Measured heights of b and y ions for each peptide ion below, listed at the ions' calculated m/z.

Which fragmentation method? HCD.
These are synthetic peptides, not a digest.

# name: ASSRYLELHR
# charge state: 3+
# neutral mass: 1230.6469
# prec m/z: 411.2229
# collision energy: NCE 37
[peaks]
* 156.593: 90 y2²⁺
* 159.076: 80 b2
* 175.119: 999 y1
* 213.135: 50 y3²⁺
* 312.178: 340 y2
* 334.198: 20 y5²⁺
* 402.210: 250 b4
* 415.730: 20 y6²⁺
* 425.262: 420 y3
* 493.780: 50 y7²⁺
* 537.296: 390 y8²⁺
* 554.305: 320 y4
* 565.273: 130 b5
* 580.812: 559 y9²⁺
* 667.389: 180 y5
* 678.357: 80 b6
* 807.400: 100 b7
* 830.452: 240 y6

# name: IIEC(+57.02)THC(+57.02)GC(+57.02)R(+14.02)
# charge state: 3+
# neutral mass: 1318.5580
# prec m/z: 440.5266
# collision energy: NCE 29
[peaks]
* 189.135: 300 y1
* 227.175: 130 b2
* 349.165: 30 y2
* 352.142: 370 y5²⁺
* 402.666: 240 y6²⁺
* 406.187: 280 y3
* 482.681: 609 y7²⁺
* 547.202: 939 y8²⁺
* 566.217: 699 y4
* 603.744: 999 y9²⁺
* 703.276: 390 y5
* 804.324: 330 y6
* 964.355: 160 y7
* 1093.397: 40 y8

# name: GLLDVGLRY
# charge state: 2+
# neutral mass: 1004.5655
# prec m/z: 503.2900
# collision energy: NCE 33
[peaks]
* 171.113: 280 b2
* 182.081: 30 y1
* 284.197: 70 b3
* 304.182: 20 y5²⁺
* 338.182: 50 y2
* 399.224: 70 b4
* 451.266: 60 y3
* 498.292: 20 b5
* 508.288: 609 y4
* 607.356: 689 y5
* 722.383: 999 y6
* 824.499: 20 b8
* 835.467: 539 y7

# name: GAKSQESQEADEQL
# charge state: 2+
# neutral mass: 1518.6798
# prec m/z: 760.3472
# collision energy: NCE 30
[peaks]
* 129.066: 229 b2
* 132.102: 156 y1
* 257.161: 187 b3
* 260.160: 999 y2
* 344.193: 187 b4
* 389.203: 198 y3
* 472.251: 448 b5
* 473.217: 354 b9²⁺
* 566.249: 510 b11²⁺
* 575.267: 104 y5
* 601.294: 874 b6
* 630.771: 270 b12²⁺
* 688.326: 448 b7
* 694.800: 198 b13²⁺
* 816.385: 562 b8
* 945.427: 666 b9
* 1016.464: 728 b10
* 1131.491: 978 b11
* 1260.534: 895 b12

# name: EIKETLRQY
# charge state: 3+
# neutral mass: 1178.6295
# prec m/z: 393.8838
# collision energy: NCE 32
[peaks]
* 182.081: 296 y1
* 310.140: 31 y2
* 466.241: 999 y3
* 469.259: 51 y7²⁺
* 500.271: 194 b4
* 579.325: 347 y4
* 680.373: 143 y5
* 809.415: 143 y6
* 937.510: 10 y7

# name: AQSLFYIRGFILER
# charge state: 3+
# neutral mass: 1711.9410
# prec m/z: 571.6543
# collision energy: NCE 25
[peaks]
* 175.119: 10 y1
* 200.103: 190 b2
* 287.135: 30 b3
* 445.764: 10 y7²⁺
* 502.306: 20 y8²⁺
* 583.838: 80 y9²⁺
* 657.372: 180 y10²⁺
* 713.914: 140 y11²⁺
* 757.430: 999 y12²⁺
* 821.459: 10 y13²⁺